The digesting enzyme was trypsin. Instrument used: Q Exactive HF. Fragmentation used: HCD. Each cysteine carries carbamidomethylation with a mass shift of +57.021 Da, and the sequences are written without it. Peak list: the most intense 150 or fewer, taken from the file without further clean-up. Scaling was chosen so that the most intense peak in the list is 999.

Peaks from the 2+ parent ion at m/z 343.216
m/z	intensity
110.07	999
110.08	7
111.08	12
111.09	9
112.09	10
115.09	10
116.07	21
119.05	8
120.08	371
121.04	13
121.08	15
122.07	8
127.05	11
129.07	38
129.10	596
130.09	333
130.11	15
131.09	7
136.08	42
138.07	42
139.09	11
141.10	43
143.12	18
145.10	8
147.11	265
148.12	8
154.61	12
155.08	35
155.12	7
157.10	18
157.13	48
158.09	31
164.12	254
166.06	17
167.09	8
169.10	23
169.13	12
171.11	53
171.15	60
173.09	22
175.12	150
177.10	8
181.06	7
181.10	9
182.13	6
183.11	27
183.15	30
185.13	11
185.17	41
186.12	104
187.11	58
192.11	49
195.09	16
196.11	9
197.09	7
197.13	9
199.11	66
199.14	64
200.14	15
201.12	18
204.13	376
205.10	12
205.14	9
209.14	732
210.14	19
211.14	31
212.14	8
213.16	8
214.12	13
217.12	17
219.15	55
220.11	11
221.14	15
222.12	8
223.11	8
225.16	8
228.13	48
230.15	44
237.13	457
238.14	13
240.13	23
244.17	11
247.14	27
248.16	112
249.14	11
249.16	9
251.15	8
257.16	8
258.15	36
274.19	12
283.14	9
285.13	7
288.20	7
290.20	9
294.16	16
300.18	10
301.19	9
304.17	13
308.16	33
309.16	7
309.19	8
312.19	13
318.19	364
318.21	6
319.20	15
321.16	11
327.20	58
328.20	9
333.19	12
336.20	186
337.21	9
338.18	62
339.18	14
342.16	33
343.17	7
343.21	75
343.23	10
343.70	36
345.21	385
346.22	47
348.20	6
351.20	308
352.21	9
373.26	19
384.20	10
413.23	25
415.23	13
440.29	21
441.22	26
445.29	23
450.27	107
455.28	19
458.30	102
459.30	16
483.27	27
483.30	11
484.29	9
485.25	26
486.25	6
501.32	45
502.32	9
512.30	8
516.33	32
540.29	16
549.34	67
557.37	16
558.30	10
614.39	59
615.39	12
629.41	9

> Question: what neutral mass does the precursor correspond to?
Mass (neutral) 684.417 Da, computed as (m/z − 1.00728) × 2.

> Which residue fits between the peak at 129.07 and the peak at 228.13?
Spacing 99.06 -> valine (V), residue mass 99.07.

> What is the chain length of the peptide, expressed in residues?
Residues: 7.

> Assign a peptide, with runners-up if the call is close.
AGVLPTK
Match confidence: 0.99

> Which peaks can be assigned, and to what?
b2 at 129.07 | y1-H2O at 129.10 | y1-NH3 at 130.09 | y1-H2O isotope at 130.11 | y1-NH3 isotope at 131.09 | y1 at 147.11 | y1 isotope at 148.12 | a3 at 200.14 | y4-NH3 2+ at 221.14 | b3 at 228.13 | y2-H2O at 230.15 | y2 at 248.16 | y2 isotope at 249.16 | y3-H2O at 327.20 | y3-H2O isotope at 328.20 | y3 at 345.21 | y3 isotope at 346.22 | y4-H2O at 440.29 | y4 at 458.30 | y4 isotope at 459.30 | y5 at 557.37 | y6 at 614.39 | y6 isotope at 615.39

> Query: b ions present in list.
b2 and b3.